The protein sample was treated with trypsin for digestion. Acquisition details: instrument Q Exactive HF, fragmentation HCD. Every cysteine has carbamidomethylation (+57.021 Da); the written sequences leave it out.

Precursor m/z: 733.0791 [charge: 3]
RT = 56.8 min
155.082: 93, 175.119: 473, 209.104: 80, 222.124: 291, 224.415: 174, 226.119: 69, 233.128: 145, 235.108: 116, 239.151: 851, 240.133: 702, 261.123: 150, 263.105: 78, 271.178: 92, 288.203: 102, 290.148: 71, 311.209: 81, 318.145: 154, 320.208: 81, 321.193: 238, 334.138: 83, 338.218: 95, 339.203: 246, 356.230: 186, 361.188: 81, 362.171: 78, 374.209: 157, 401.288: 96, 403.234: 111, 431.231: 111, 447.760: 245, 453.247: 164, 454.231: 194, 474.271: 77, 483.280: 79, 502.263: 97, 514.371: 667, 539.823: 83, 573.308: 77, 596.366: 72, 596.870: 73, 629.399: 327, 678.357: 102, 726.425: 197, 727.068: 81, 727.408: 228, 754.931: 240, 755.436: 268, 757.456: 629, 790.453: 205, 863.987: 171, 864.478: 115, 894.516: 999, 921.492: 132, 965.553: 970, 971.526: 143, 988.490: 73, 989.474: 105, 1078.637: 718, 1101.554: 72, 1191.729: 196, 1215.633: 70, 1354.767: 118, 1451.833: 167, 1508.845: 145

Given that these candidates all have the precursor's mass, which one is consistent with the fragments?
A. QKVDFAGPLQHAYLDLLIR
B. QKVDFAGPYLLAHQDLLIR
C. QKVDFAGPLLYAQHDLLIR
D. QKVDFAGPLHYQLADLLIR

The peptide is QKVDFAGPYLLAHQDLLIR (B).

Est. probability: 99%
Peaks accounted for:
m/z 175.119: y1
m/z 288.203: y2
m/z 401.288: y3
m/z 514.371: y4
m/z 629.399: y5
m/z 757.456: y6
m/z 894.516: y7
m/z 447.760: y7^2
m/z 965.553: y8
m/z 483.280: y8^2
m/z 1078.637: y9
m/z 539.823: y9^2
m/z 1191.729: y10
m/z 596.366: y10^2
m/z 1451.833: y12
m/z 726.425: y12^2
m/z 1508.845: y13
m/z 754.931: y13^2
m/z 790.453: y14^2
m/z 863.987: y15^2
m/z 921.492: y16^2
m/z 356.230: b3
m/z 271.178: y2-17
m/z 474.271: y8-18^2
m/z 239.151: b2-18
m/z 240.133: b2-17
m/z 338.218: b3-18
m/z 339.203: b3-17
m/z 453.247: b4-18
m/z 454.231: b4-17
m/z 988.490: b9-18
m/z 989.474: b9-17
m/z 1215.633: b11-17
m/z 727.068: precursor-18^3
m/z 727.408: precursor-17^3
m/z 155.082: internal GP
m/z 209.104: internal AH
m/z 226.119: internal AGP
m/z 233.128: internal PY-28
m/z 235.108: internal DF-28
m/z 261.123: internal PY
m/z 263.105: internal DF
m/z 318.145: internal GPY
m/z 334.138: internal DFA
m/z 362.171: internal VDF
m/z 374.209: internal PYL
m/z 431.231: internal GPYL
m/z 596.870: y10^2 M+1
m/z 755.436: y13^2 M+1